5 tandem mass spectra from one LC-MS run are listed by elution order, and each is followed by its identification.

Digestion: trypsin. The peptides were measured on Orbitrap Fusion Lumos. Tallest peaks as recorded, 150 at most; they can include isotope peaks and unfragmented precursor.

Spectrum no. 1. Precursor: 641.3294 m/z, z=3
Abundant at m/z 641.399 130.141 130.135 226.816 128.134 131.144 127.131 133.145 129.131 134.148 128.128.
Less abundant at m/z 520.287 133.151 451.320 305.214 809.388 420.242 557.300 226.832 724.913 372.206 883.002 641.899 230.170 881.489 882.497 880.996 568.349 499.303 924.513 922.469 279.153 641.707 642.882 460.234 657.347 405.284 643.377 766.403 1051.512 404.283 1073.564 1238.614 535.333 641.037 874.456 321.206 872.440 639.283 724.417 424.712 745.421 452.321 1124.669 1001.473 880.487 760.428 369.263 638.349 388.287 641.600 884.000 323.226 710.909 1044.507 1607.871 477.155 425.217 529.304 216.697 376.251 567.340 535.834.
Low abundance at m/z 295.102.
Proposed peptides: {"(tmtpro)-DHYQAQEQLESLR at M+1": "confident, 99%"}
Chemical formula: C76[13C]7H130N22[15N]2O28; Precursor neutral mass: 1920.966 Da (M+1 peak)
Peaks accounted for: 745.421 is y6, 874.456 is y7, 1073.564 is y9, 420.242 is b1, 557.300 is b2, 279.153 is b2++, 424.712 is b4++, 460.234 is b5++, 529.304 is a2, 305.214 is whole tag, 127.131 is reporter ion, 128.128 is reporter ion, 128.134 is reporter ion, 129.131 is reporter ion, 130.135 is reporter ion, 130.141 is reporter ion, 131.144 is reporter ion, 133.145 is reporter ion, 133.151 is reporter ion, 134.148 is reporter ion, 425.217 is b4++ isotope

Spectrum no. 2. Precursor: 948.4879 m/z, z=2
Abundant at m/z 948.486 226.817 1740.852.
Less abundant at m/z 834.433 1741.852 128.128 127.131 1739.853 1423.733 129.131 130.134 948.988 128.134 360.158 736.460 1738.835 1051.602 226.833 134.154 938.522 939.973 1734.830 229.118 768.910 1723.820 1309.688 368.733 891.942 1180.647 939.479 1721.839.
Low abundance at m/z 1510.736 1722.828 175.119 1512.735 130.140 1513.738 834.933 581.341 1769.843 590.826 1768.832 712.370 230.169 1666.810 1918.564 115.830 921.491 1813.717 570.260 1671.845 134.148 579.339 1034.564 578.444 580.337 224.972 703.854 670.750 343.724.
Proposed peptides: {"LDMLNEELSDK(tmtpro)ER": "confident, 99%"}
Chemical formula: C73[13C]7H135N19[15N]2O29S; Precursor neutral mass: 1894.961 Da
Peaks accounted for: 175.119 is y1, 736.460 is y3, 938.522 is y5, 1051.602 is y6, 1180.647 is y7, 590.826 is y7++, 1309.688 is y8, 1423.733 is y9, 712.370 is y9++, 768.910 is y10++, 834.433 is y11++, 891.942 is y12++, 229.118 is b2, 360.158 is b3, 1721.839 is b12, 921.491 is y5-NH3, 703.854 is y9-NH3++, 570.260 is b5-NH3, 939.479 is prec-H2O++, 939.973 is prec-NH3++, 948.486 is prec++, 127.131 is reporter ion, 128.128 is reporter ion, 128.134 is reporter ion, 129.131 is reporter ion, 130.134 is reporter ion, 130.140 is reporter ion, 134.148 is reporter ion, 134.154 is reporter ion, 834.933 is y11++ isotope, 948.988 is prec++ isotope

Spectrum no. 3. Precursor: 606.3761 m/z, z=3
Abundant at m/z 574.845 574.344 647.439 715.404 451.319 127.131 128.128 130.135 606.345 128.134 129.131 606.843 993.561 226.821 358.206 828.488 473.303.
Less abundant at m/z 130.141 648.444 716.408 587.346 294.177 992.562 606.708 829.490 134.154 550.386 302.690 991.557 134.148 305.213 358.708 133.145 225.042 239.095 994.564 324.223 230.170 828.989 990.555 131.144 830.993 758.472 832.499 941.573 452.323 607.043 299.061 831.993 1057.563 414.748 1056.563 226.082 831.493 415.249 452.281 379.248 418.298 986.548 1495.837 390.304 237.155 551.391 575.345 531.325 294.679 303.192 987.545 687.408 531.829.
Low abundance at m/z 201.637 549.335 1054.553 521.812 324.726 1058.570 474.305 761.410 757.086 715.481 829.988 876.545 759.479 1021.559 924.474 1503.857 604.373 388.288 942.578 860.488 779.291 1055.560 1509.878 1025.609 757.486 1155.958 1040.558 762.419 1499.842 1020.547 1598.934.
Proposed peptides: {"(tmtpro)-PANQLLTQPVK(tmtpro)": "confident, 99%"}
Chemical formula: C70[13C]14H143N17[15N]4O22; Precursor neutral mass: 1816.106 Da
Peaks accounted for: 451.319 is y1, 550.386 is y2, 647.439 is y3, 324.223 is y3++, 876.545 is y5, 473.303 is b2, 587.346 is b3, 715.404 is b4, 828.488 is b5, 941.573 is b6, 757.486 is y4-H2O, 758.472 is y4-NH3, 687.408 is a4, 305.213 is whole tag, 127.131 is reporter ion, 128.128 is reporter ion, 128.134 is reporter ion, 129.131 is reporter ion, 130.135 is reporter ion, 130.141 is reporter ion, 131.144 is reporter ion, 133.145 is reporter ion, 134.148 is reporter ion, 134.154 is reporter ion, 324.726 is y3++ isotope, 452.323 is y1 isotope, 474.305 is b2 isotope, 551.391 is y2 isotope, 648.444 is y3 isotope, 716.408 is b4 isotope, 759.479 is y4-NH3 isotope, 829.490 is b5 isotope, 942.578 is b6 isotope

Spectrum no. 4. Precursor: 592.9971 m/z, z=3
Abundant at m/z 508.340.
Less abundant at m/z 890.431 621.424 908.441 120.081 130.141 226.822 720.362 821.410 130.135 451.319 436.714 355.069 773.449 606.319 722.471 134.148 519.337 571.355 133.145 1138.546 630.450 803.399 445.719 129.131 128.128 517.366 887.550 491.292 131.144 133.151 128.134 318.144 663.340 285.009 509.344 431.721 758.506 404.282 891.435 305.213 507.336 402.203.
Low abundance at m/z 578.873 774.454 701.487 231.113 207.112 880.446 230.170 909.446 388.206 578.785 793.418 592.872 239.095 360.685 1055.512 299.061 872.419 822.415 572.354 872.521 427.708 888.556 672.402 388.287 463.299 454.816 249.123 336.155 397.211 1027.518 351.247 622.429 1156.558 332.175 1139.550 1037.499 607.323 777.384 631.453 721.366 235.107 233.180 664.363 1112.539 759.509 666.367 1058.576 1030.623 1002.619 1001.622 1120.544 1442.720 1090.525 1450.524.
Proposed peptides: {"(tmtpro)-WN(deam)GGTSFTLGK(tmtpro)": "confident, 99%"}
Chemical formula: C69[13C]14H127N15[15N]4O23; Precursor neutral mass: 1775.969 Da
Peaks accounted for: 451.319 is y1, 508.340 is y2, 621.424 is y3, 722.471 is y4, 491.292 is b1, 606.319 is b2, 663.340 is b3, 720.362 is b4, 821.410 is b5, 908.441 is b6, 1055.512 is b7, 1156.558 is b8, 803.399 is b5-H2O, 890.431 is b6-H2O, 1037.499 is b7-H2O, 1138.546 is b8-H2O, 463.299 is a1, 793.418 is a5, 880.446 is a6, 1027.518 is a7, 207.112 is internal-SF-CO, 231.113 is internal-FT-H2O, 235.107 is internal-SF, 249.123 is internal-FT, 318.144 is internal-TSF-H2O, 336.155 is internal-TSF, 120.081 is immonium F, 305.213 is whole tag, 128.128 is reporter ion, 128.134 is reporter ion, 129.131 is reporter ion, 130.135 is reporter ion, 130.141 is reporter ion, 131.144 is reporter ion, 133.145 is reporter ion, 133.151 is reporter ion, 134.148 is reporter ion, 509.344 is y2 isotope, 607.323 is b2 isotope, 622.429 is y3 isotope, 721.366 is b4 isotope, 822.415 is b5 isotope, 891.435 is b6-H2O isotope, 909.446 is b6 isotope, 1139.550 is b8-H2O isotope

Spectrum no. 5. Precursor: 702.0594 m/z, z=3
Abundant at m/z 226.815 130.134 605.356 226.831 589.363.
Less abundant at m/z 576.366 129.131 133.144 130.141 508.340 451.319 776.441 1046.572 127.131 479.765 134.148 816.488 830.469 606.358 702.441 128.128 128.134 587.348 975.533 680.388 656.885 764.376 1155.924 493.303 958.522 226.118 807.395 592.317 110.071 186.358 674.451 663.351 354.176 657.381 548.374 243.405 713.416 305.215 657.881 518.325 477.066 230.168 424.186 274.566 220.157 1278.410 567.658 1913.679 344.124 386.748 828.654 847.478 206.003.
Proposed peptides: {"(tmtpro)-GGVSPQQVAQAIAFAQAR at M+1": "confident, 99%"}
Chemical formula: C86[13C]7H152N26[15N]2O27; Precursor neutral mass: 2103.156 Da (M+1 peak)
Peaks accounted for: 592.317 is y5, 663.351 is y6, 776.441 is y7, 847.478 is y8, 975.533 is y9, 1046.572 is y10, 518.325 is b3, 605.356 is b4, 830.469 is b6, 958.522 is b7, 587.348 is b4-H2O, 354.176 is internal-PQQ, 305.215 is whole tag, 127.131 is reporter ion, 128.128 is reporter ion, 128.134 is reporter ion, 129.131 is reporter ion, 130.134 is reporter ion, 130.141 is reporter ion, 133.144 is reporter ion, 134.148 is reporter ion, 606.358 is b4 isotope